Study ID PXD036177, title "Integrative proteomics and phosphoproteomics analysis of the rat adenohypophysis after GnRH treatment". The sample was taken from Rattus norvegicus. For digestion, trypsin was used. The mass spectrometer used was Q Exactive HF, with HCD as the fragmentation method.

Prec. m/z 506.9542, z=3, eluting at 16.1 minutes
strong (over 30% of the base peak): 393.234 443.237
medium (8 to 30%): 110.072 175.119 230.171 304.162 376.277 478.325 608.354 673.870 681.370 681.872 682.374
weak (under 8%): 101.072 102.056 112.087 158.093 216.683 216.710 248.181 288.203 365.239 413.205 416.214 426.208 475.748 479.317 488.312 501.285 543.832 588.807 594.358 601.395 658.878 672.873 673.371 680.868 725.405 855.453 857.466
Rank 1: (tmt)-LQK(tmt)EEEER 0.85; other 0.15
Modifications: a TMT 6/10/11-plex tag on the N-terminus and a TMT 6/10/11-plex tag on K3; Chemical formula: C59[13C]8H113N15[15N]2O22; Precursor mass error: -3.1 ppm; Backbone bonds with an ion: 4 of 7; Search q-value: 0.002; Observed mass: 1517.841 Da
Explained peaks:
- 101.072: immonium Q
- 102.056: immonium E
- 112.087: immonium R-NH3
- 158.093: y1-NH3+
- 175.119: y1+
- 230.171: tag ion
- 304.162: y2+
- 501.285: precursor-NH3+++
- 543.832: b5++
- 588.807: y7++
- 608.354: b6++
- 672.873: b7++
- 673.371: b7++ isotope
- 673.870: b7++ 2nd isotope